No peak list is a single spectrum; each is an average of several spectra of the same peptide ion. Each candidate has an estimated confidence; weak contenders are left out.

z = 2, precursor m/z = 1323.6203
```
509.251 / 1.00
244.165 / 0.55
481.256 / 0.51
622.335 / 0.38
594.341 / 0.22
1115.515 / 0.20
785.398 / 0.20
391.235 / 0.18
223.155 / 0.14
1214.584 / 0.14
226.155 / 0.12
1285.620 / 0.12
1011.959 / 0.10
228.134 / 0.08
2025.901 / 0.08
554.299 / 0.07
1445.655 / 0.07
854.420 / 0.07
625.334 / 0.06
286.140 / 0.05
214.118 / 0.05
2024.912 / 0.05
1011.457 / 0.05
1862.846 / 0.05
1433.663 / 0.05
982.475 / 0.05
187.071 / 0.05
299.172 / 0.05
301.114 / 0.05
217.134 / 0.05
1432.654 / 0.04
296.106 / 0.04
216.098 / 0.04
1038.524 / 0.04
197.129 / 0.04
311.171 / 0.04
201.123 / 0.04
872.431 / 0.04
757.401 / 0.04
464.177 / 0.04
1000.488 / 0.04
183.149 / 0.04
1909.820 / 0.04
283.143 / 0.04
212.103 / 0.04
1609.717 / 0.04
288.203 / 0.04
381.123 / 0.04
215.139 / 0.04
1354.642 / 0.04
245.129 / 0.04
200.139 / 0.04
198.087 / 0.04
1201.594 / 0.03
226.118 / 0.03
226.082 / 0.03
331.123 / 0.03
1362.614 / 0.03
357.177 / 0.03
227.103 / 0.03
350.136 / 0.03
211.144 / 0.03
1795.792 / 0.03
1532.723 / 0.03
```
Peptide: Q[Gln->pyro-Glu]FLHIYSQDVAC[Carbamidomethyl]YGENLAYFPK, 99%
Elemental formula: C124H172N28O35S | Intensity explained: 84% | Backbone bonds with an ion: 14 of 21
Annotated peaks:
| m/z | ion |
|---|---|
| 244.17 | y2 |
| 391.24 | y3 |
| 554.30 | y4 |
| 625.33 | y5 |
| 1038.52 | y9 |
| 1201.59 | y10 |
| 1432.65 | y12 |
| 2024.91 | y17 |
| 509.25 | b4 |
| 622.34 | b5 |
| 785.40 | b6 |
| 872.43 | b7 |
| 1000.49 | b8 |
| 1115.52 | b9 |
| 1214.58 | b10 |
| 1285.62 | b11 |
| 1445.66 | b12 |
| 1011.46 | b17 2+ |
| 226.16 | y2-H2O |
| 854.42 | b7-H2O |
| 982.48 | b8-H2O |
| 481.26 | a4 |
| 594.34 | a5 |
| 757.40 | a6 |
| 187.07 | internal GE |
| 198.09 | internal SQ-H2O |
| 200.14 | internal NL-CO |
| 216.10 | internal SQ |
| 217.13 | internal FP-CO |
| 228.13 | internal NL |
| 245.13 | internal FP |
| 286.14 | internal DVA |
| 299.17 | internal NLA |
| 301.11 | internal GEN |
| 331.12 | internal SQD |
| 350.14 | internal YGE |
| 357.18 | internal ENL |
| 381.12 | internal C[Carbamidomethyl]YG |
| 464.18 | internal YGEN |
| 1011.96 | b17 2+ iso1 |
| 1433.66 | y12 iso1 |
| 2025.90 | y17 iso1 |

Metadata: The sample derives from Escherichia coli. Fragmentation technique: HCD.